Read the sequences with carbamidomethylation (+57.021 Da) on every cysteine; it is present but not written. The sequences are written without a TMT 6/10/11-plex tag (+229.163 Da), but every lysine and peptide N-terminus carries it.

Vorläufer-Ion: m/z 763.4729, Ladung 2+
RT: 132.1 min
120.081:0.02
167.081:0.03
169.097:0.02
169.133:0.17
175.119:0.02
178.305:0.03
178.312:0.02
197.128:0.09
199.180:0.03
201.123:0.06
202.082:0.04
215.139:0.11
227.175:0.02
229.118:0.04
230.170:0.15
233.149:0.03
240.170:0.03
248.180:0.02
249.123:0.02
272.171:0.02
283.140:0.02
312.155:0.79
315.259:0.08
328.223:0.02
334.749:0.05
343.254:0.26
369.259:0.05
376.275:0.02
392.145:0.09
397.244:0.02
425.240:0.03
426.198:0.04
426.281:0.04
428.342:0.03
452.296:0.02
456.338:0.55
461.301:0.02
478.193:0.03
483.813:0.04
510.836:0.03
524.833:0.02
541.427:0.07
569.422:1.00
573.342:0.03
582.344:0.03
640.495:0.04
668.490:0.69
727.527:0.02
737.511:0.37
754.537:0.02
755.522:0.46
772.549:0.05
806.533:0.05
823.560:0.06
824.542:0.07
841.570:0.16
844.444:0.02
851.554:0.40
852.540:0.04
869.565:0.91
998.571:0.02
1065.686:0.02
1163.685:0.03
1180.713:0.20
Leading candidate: LLIVSNPVDILT
Confidence in the match: 0.99
Formula: C68[13C]4H125N14[15N]O20
Bonds covered: 9 of 11
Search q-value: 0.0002
From protein: L-lactate dehydrogenase A chain (Ldha, P06151)
Protein positions: 133-144
Protein's organism: Mus musculus
Precursor neutral mass: 1524.931 Da
Assignments:
internal-PV-CO 169.133
internal-PV 197.128
internal-LI-CO 199.180
internal-DI-CO 201.123
internal-SN 202.082
y2-H2O 215.139
internal-LI 227.175
internal-DI 229.118
whole tag 230.170
y2 233.149
internal-PVD 312.155
a1 315.259
y3-H2O 328.223
b1 343.254
internal-PVDI 425.240
internal-NPVD 426.198
a2 428.342
b2 456.338
a3 541.427
b3 569.422
a4 640.495
b4 668.490
a5 727.527
b5-H2O 737.511
b5 755.522
a6 841.570
b6-H2O 851.554
b6-NH3 852.540
b6 869.565
b8 1065.686
b9-NH3 1163.685
b9 1180.713

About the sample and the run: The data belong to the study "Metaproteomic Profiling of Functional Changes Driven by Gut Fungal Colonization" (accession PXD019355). Origin (species): Mus musculus. Jejunal tissue lysed by bead-beating, trypsin digested, TMT 6-plex labelled, C18 nanoLC 120 min gradient, Orbitrap Fusion Lumos with MS2 and MS3 (SPS) acquisition. Sample details: material: jejunal tissue. Peptides were produced with trypsin as the protease. Fragmentation by HCD; spectra measured on Orbitrap Fusion Lumos.